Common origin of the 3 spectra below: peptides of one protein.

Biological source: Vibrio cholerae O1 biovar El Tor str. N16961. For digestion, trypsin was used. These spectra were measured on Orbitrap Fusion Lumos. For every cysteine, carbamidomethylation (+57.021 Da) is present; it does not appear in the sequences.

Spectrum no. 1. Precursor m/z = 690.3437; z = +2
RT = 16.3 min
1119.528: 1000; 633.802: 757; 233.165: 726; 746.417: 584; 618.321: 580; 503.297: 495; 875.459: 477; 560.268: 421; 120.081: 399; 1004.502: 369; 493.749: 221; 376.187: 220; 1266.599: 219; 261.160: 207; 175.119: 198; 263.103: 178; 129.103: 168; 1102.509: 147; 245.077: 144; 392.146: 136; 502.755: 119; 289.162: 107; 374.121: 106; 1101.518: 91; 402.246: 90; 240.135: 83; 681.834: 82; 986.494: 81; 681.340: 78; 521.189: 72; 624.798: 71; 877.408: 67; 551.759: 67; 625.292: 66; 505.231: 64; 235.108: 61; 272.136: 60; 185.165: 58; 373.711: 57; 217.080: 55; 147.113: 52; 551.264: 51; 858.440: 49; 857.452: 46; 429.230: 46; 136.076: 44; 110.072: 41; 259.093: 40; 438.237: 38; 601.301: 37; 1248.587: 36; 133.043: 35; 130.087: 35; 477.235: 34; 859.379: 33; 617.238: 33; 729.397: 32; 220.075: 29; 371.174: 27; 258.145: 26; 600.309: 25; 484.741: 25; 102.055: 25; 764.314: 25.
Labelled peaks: {"E immonium": 102.06, "F immonium": 120.08, "y1": 175.12, "internal DT": 217.08, "a2": 233.17, "internal FD-CO": 235.11, "internal EK-H2O": 240.14, "internal DE": 245.08, "internal EK": 258.15, "internal EE": 259.09, "b2": 261.16, "internal FD": 263.10, "y2-NH3": 272.14, "y2": 289.16, "y6++": 373.71, "internal DEE": 374.12, "b3": 376.19, "internal FDE": 392.15, "y3": 402.25, "y7-H2O++": 429.23, "y7++": 438.24, "a4": 477.24, "y8-H2O++": 493.75, "y8++": 502.76, "y4": 503.30, "b4": 505.23, "internal FDEE": 521.19, "y9-H2O++": 551.26, "y9-NH3++": 551.76, "y9++": 560.27, "y5-H2O": 600.31, "y5-NH3": 601.30, "y5": 618.32, "y10-H2O++": 624.80, "y10-NH3++": 625.29, "y10++": 633.80, "prec-H2O++": 681.34, "prec-NH3++": 681.83, "y6-NH3": 729.40, "y6": 746.42, "y7-H2O": 857.45, "y7-NH3": 858.44, "b7-H2O": 859.38, "y7": 875.46, "y8-H2O": 986.49, "y8": 1004.50, "y9-H2O": 1101.52, "y9-NH3": 1102.51, "y9": 1119.53, "y10-H2O": 1248.59, "y10": 1266.60}
Putative IDs:
- IFDEEKDTLNR	confident

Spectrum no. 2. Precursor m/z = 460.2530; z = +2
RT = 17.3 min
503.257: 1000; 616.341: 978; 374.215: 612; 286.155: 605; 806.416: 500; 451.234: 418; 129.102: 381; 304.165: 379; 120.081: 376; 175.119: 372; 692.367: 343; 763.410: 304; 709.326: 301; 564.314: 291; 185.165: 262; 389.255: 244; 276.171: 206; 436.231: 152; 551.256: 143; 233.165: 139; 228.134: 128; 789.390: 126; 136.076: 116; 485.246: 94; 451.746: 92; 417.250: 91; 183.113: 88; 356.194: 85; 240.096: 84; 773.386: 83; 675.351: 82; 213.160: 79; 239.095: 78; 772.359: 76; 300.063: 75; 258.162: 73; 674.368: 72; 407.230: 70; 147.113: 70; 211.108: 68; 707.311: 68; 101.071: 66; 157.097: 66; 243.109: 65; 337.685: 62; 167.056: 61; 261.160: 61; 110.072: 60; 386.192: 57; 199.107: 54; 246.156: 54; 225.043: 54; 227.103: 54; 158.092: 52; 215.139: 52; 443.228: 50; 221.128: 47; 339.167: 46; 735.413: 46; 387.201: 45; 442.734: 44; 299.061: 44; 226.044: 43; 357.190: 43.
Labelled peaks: {"Q immonium": 101.07, "F immonium": 120.08, "y1-NH3": 158.09, "y1": 175.12, "b2-NH3": 211.11, "b2": 228.13, "internal LF-CO": 233.17, "internal NQ": 243.11, "internal LF": 261.16, "y2": 304.17, "y5-H2O++": 337.69, "b3-NH3": 339.17, "b3": 356.19, "y3": 451.23, "y4": 564.31, "b5": 616.34, "y5-H2O": 674.37, "y5-NH3": 675.35, "y5": 692.37, "y6-NH3": 789.39, "y6": 806.42}
Putative IDs:
- INQLFER	fairly confident

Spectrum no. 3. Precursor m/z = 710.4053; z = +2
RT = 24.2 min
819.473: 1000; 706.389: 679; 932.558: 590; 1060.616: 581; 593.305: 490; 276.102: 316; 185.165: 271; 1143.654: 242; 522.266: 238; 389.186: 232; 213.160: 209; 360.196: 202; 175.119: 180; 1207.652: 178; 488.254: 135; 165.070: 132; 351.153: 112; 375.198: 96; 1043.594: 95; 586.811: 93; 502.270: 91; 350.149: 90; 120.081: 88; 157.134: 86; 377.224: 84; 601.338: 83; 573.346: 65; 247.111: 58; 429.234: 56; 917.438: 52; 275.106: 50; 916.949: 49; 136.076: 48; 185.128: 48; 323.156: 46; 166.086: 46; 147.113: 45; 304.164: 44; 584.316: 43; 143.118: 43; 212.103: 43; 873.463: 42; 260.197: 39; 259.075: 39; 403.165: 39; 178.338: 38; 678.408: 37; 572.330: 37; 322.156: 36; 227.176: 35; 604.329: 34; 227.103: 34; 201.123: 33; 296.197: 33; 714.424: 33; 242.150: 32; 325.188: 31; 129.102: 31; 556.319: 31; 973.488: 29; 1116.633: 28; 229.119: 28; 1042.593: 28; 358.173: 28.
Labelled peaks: {"F immonium": 120.08, "internal LA-CO": 157.13, "y1": 175.12, "internal LA": 185.13, "a2": 185.17, "b2": 213.16, "internal LL": 227.18, "internal QL": 242.15, "internal VM[+15.9949]": 247.11, "internal M[+15.9949]Q": 276.10, "b3-CH4SO": 296.20, "y2": 304.16, "y3-NH3": 358.17, "b3": 360.20, "y3": 375.20, "internal M[+15.9949]QL": 389.19, "b4": 488.25, "internal M[+15.9949]QLL": 502.27, "y4": 522.27, "y10-CH4SO++": 572.33, "a5": 573.35, "b5-NH3": 584.32, "y5": 593.31, "b5": 601.34, "y10++": 604.33, "prec-CH4SO++": 678.41, "y6": 706.39, "b6": 714.42, "y7": 819.47, "y8": 932.56, "y9-NH3": 1043.59, "y9": 1060.62, "y10-CH4SO": 1143.65, "y10": 1207.65}
Putative IDs:
- LVM[+15.9949]QLLLAFAER	confident

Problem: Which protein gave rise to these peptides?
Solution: Nucleoid occlusion factor SlmA (slmA, Q9KVD2).

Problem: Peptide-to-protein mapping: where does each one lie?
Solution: IFDEEKDTLNR (75-85), LVMQLLLAFAER (88-99), INQLFER (123-129).

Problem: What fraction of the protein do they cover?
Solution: They cover 15% of the protein, 30 of its 196 residues.